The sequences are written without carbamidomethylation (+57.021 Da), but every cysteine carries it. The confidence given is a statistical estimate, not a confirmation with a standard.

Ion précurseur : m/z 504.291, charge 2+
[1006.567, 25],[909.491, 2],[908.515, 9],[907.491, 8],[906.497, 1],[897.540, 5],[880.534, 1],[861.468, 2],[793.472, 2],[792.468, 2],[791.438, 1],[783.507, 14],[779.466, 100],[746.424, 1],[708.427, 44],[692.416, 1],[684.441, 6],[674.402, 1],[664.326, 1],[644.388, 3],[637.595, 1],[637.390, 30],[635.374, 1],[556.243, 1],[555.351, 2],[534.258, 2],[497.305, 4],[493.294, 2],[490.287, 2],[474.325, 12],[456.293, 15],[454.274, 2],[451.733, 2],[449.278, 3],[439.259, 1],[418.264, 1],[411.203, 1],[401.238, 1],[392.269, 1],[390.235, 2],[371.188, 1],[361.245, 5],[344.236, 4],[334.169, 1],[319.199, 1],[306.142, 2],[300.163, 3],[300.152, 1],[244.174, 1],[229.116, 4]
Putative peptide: DIAAYIK[hydroxyisobutyryl]K [85%] / DIAAYIKK[hydroxyisobutyryl] [5%]
Positional isomers that this scan does not fully resolve.
Molecular formula: C47H78N10O14
Explained intensity: 60%
Bond coverage: 6 of 7
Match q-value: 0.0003
Protein match: Dynein light chain 2, cytoplasmic (Dynll2, Q9D0M5)
Organism: Mus musculus
Neutral mass: 1006.567 Da
Residues whose order the peaks leave open: D1-I2
Identified fragments (best match):
779.466  y6
708.427  y5
637.390  y4
474.325  y3
361.245  y2
229.116  b2
390.235  y6^2
861.468  b7
534.258  b5
306.142  int(AAY)
319.199  y4^2
371.188  b4
300.152  b3

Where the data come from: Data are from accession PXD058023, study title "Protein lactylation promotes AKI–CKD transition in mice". The sample was sourced from Mus musculus. Protein cleavage by trypsin. Instrument for these spectra: timsTOF Pro. The peak lists were processed by MaxQuant, which moves fragments of known charge to their 1+ m/z.